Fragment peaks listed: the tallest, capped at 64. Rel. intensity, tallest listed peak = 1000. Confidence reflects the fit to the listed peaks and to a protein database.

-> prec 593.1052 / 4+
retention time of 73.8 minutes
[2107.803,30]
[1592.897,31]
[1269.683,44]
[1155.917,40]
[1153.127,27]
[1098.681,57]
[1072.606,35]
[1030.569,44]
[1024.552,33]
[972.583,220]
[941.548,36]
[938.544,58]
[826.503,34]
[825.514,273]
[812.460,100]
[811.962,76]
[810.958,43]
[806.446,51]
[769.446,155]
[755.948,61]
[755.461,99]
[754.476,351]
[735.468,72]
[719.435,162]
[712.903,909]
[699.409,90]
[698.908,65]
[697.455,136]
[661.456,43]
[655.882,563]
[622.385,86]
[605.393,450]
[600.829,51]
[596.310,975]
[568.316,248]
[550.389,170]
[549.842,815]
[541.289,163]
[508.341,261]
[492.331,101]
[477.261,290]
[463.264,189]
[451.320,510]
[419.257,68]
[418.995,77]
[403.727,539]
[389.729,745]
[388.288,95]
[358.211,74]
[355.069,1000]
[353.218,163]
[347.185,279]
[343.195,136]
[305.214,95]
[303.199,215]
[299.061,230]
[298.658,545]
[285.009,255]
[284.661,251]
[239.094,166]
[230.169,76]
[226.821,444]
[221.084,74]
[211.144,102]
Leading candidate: (+304.21)-K(+304.21)VFDPDNIINPGK(+304.21)
Estimated confidence: 0.99
Lower-ranked matches: none in contention
Formula: C90[13C]21H180N20[15N]6O29
Theoretical neutral mass: 2368.3936 Da
Error: -0.8 ppm
From protein: Oxidoreductase (Bd2890, Q6MJ93)
Residues: 447-459
Organism: Bdellovibrio bacteriovorus
Stretches of unproven order: K1-F3, P5-D6
Assigned peaks: [(303.20, "y3^2"), (305.21, "whole tag"), (451.32, "y1"), (492.33, "b3^2"), (508.34, "y2"), (549.84, "b4^2"), (605.39, "y3"), (655.88, "b6^2"), (712.90, "b7^2"), (719.44, "y4"), (769.45, "b8^2"), (1098.68, "b4")]

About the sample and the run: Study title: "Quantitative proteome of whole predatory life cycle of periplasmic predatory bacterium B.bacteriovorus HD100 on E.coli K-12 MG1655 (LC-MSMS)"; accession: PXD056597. The sample was obtained from Bdellovibrio bacteriovorus HD100. Experimental condition: strain: HD100 and K-12 MG1655; material: cell pellet; genotype: wild type; medium: Ca/HEPES buffer. Enzyme: trypsin. Instrument of acquisition: Orbitrap Fusion Lumos.